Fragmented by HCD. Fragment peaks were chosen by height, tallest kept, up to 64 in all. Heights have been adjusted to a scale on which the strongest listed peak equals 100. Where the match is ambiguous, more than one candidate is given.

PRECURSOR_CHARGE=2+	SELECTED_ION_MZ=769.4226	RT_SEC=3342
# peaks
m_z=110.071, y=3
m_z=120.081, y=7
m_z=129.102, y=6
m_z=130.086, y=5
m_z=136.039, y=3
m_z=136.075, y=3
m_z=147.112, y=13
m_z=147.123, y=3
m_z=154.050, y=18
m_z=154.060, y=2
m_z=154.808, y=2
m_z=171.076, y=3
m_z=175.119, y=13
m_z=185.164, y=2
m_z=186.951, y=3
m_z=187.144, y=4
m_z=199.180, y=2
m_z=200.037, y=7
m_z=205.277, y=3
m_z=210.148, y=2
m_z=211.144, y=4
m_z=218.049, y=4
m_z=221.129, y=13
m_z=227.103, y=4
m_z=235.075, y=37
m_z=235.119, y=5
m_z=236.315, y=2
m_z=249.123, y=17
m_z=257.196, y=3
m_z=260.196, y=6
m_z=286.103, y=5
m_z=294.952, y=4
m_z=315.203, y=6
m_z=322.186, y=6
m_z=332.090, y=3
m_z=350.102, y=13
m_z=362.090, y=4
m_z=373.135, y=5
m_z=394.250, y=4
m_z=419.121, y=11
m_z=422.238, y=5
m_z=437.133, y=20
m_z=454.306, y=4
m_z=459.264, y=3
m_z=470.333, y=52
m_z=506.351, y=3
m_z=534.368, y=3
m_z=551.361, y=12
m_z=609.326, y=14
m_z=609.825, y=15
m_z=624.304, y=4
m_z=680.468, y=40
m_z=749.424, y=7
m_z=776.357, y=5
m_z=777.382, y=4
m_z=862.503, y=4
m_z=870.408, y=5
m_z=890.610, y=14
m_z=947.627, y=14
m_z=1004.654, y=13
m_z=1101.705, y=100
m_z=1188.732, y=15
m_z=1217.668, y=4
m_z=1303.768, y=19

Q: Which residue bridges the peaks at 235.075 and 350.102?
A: The difference is 115.027, which corresponds to aspartate (D), residue mass 115.027.

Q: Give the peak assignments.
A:
1101.705  y11
470.333  y4
680.468  y6
235.075  b2
437.133  b4
1303.768  y13
1188.732  y12
890.610  y8
947.627  y9
350.102  b3
1004.654  y10
147.112  y1
551.361  y11^2
419.121  b4-H2O
129.102  y1-H2O
260.196  y2
130.086  y1-NH3
422.238  int. PGGPL
373.135  b4-CH4SO
286.103  b3-CH4SO
211.144  int. PL
171.076  b2-CH4SO
332.090  b3-H2O
534.368  int. PLPLL

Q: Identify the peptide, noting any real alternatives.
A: SM[Oxidation]DSPGGPLPLPLLK
Estimated confidence: near certain